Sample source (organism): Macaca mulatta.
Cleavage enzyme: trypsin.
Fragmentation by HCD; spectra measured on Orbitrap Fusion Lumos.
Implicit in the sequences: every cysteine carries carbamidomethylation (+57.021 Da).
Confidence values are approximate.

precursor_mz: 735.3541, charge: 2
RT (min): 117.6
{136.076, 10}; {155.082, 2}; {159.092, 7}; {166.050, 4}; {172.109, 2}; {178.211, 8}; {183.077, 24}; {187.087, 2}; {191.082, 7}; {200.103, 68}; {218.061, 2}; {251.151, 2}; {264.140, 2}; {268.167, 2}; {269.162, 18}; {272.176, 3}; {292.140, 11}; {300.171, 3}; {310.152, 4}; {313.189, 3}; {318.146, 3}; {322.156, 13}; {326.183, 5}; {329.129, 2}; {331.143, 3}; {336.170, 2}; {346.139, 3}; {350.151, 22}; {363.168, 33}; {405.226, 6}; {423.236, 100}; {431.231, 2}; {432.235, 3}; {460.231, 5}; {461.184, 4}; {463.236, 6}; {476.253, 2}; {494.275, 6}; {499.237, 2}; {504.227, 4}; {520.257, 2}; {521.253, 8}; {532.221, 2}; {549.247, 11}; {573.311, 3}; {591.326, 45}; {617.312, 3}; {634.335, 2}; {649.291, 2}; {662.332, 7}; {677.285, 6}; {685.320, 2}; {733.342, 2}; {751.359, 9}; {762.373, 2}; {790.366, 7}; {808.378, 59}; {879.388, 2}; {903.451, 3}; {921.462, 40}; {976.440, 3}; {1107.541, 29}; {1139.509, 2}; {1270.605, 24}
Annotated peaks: 269.162 -> y2; 326.183 -> y3; 423.236 -> y4; 494.275 -> y5; 591.326 -> y6; 751.359 -> y7; 808.378 -> y8; 921.462 -> y9; 1107.541 -> y10; 1270.605 -> y11; 200.103 -> b2; 363.168 -> b3; 549.247 -> b4; 662.332 -> b5; 879.388 -> b7; 976.440 -> b8; 251.151 -> y2-H2O; 405.226 -> y4-H2O; 183.077 -> b2-NH3; 346.139 -> b3-NH3; 532.221 -> b4-NH3; 172.109 -> a2; 521.253 -> a4; 634.335 -> a5; 155.082 -> int(PG); 218.061 -> int(GC); 272.176 -> int(WL-CO); 292.140 -> int(PGH); 300.171 -> int(WL); 322.156 -> int(YW-CO); 329.129 -> int(CPA); 331.143 -> int(LGC); 350.151 -> int(YW); 460.231 -> int(PAPGH); 463.236 -> int(YWL); 520.257 -> int(YWLG); 136.076 -> imm. Y; 159.092 -> imm. W
Peptide call: AQYWLGCPAPGHL
Match confidence: 99%
Formula: C68H96N18O17S | Calculated mass: 1468.6922 Da | Matched intensity: 87% | Backbone bonds with an ion: 10 of 12 | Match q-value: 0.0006 | Measured neutral mass: 1468.694 Da | Specificity: one end was not made by the enzyme